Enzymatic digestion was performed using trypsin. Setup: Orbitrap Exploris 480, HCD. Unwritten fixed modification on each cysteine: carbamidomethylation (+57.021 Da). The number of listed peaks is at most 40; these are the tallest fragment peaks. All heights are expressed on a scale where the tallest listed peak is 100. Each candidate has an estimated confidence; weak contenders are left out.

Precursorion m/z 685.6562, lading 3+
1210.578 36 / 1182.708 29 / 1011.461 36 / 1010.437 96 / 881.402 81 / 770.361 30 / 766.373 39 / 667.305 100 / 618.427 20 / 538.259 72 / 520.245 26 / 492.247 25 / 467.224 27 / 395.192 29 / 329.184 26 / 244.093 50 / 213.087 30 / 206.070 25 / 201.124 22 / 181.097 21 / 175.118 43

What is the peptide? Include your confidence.
AGDIYPDISIEDVEAYER
How sure: near certain, 99%
Competing matches: none

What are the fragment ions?
y_1 at 175.118, internal-IS at 201.124, internal-PD at 213.087, b_3 at 244.093, y_3 at 467.224, a_5 at 492.247, b_5 at 520.245, y_4 at 538.259, y_5 at 667.305, y_6 at 766.373, y_7 at 881.402, y_8 at 1010.437, y_10 at 1210.578

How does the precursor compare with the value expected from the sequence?
The calculated m/z comes out at 685.6566, for an error of -0.6 ppm.

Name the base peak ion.
mz=667.305; ion=y_5; description=the last 5 residues (EAYER), charge 1+